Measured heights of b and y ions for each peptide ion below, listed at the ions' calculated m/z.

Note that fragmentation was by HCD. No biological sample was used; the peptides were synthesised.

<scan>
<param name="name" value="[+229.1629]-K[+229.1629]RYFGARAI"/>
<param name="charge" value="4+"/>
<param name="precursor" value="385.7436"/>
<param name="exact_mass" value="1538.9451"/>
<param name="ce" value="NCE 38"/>
<x>132.10 203.14 248.51 294.22 302.87 351.89 359.24 370.90 372.27 394.58 430.28 446.61 453.80 470.29 477.27 487.30 555.84 587.43 591.36 634.37 797.43</x>
<I>19 8 25 24 3 1 11 14 4 22 20 2 10 5 5 100 11 1 17 30 10</I>
<annotation>"y1" "y2" "b2+++" "b1++" "b3+++" "b4+++" "y3" "b5+++" "b2++" "b6+++" "y4" "b7+++" "b3++" "b8+++" "y8++" "y5" "b5++" "b1" "b6++" "y6" "y7"</annotation>
</scan>

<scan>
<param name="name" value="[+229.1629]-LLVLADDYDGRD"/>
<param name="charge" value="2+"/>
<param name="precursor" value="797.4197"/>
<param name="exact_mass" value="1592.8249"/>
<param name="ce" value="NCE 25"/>
<x>343.25 347.17 456.34 555.41 625.26 668.49 730.90 740.28 854.55 926.35 969.58 1039.43 1138.50 1247.67 1251.59</x>
<I>35 100 25 37 50 20 17 38 31 11 42 17 8 37 12</I>
<annotation>"b1" "y3" "b2" "b3" "y5" "b4" "b11++" "y6" "b6" "y8" "b7" "y9" "y10" "b9" "y11"</annotation>
</scan>

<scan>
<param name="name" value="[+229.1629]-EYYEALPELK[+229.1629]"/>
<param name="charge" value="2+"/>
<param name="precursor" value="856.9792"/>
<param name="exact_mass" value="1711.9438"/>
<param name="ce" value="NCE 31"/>
<x>359.21 376.28 489.36 522.28 618.40 685.34 715.46 814.38 828.54 885.42 899.58 998.50 1028.62 1191.68 1224.60 1337.68 1354.75</x>
<I>26 21 21 18 3 15 100 29 19 52 22 70 12 13 11 7 14</I>
<annotation>"b1" "y1" "y2" "b2" "y3" "b3" "y4" "b4" "y5" "b5" "y6" "b6" "y7" "y8" "b8" "b9" "y9"</annotation>
</scan>